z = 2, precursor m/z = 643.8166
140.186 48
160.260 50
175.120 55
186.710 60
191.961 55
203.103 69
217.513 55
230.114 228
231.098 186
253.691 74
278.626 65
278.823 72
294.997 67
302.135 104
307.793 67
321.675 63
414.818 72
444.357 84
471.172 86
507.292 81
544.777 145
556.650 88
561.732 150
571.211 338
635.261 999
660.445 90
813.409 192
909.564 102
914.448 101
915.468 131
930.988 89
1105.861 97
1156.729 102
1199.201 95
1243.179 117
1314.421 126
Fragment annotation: 230.114 y2, 813.409 y8, 231.098 b2, 302.135 b3, 203.103 a2
ID: TEAATTAGKPEPN, probability 80% / something else, probability 20%
Precursor neutral mass: 1285.619 Da

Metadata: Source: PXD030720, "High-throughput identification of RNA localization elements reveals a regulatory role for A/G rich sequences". The biological source of the sample is Mus musculus. Sample conditions: material: RNA pull-down eluate from differentiated neuronal cell lysate; extract: desthiobiotinylated RNA affinity purification. The digestion used trypsin. Tandem mass spectra were obtained on Q Exactive HF. Charge deconvolution was applied to those fragments whose charge was readable.